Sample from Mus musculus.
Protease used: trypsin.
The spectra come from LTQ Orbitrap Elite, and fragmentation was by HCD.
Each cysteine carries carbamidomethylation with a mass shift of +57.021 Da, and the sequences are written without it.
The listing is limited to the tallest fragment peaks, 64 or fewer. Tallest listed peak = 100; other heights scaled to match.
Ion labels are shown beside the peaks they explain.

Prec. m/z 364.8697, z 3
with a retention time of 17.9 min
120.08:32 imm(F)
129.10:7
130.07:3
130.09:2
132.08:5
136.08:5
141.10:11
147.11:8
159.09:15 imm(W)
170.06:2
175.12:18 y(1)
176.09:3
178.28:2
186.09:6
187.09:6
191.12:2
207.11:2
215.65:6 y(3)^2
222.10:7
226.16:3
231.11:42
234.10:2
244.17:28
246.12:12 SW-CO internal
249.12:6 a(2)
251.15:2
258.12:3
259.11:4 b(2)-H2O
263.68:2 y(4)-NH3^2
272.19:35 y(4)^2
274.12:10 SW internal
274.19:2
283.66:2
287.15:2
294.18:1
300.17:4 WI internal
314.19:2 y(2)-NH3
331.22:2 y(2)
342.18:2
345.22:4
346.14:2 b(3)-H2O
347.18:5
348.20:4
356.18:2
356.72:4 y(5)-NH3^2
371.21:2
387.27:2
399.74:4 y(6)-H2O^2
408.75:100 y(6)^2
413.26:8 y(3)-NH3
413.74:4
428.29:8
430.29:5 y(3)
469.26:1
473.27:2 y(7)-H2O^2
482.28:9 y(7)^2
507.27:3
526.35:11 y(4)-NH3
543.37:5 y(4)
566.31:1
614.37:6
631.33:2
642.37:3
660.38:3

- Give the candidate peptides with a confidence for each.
  EFSWIVRR (near certain)

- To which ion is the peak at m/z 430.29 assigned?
  The peak at m/z 430.29 is the ion y(3), which here means the last 3 residues (VRR), charge 1+.

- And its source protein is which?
  FYVE and coiled-coil domain-containing protein 1 (Fyco1, Q8VDC1), residues 1144 to 1151.

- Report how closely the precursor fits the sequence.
  By calculation the m/z is 364.8698, which means an error of -0.3 ppm.